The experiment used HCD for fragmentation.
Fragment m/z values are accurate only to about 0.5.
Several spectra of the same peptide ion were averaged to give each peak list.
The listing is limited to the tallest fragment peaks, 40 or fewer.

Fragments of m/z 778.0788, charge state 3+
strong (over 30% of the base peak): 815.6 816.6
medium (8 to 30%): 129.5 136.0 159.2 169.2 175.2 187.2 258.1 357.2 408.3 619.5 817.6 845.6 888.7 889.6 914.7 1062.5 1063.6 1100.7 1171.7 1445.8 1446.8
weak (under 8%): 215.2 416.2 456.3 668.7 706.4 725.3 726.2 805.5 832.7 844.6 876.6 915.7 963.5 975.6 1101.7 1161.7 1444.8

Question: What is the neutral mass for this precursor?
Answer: (m/z − 1.00728) × 3 = 2331.215 Da.

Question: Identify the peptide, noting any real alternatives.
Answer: DAAVVSM[+15.9949]KDEVAGEVPVAFIIR
Assignment confidence: high, 99%

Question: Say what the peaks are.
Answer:
a2	159.2
b2-H2O	169.2
y1	175.2
b2	187.2
b3	258.1
b4	357.2
y7++	408.3
b5	456.3
y5	619.5
y7	815.6
y7 iso1	816.6
y8	914.7
y8 iso1	915.7
b10	1062.5
b10 iso1	1063.6
y10	1100.7
y10 iso1	1101.7
b11	1161.7
y11	1171.7

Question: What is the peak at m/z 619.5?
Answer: The ion y5 gives the peak at m/z 619.5; it corresponds to the last 5 residues (AFIIR), charge 1+.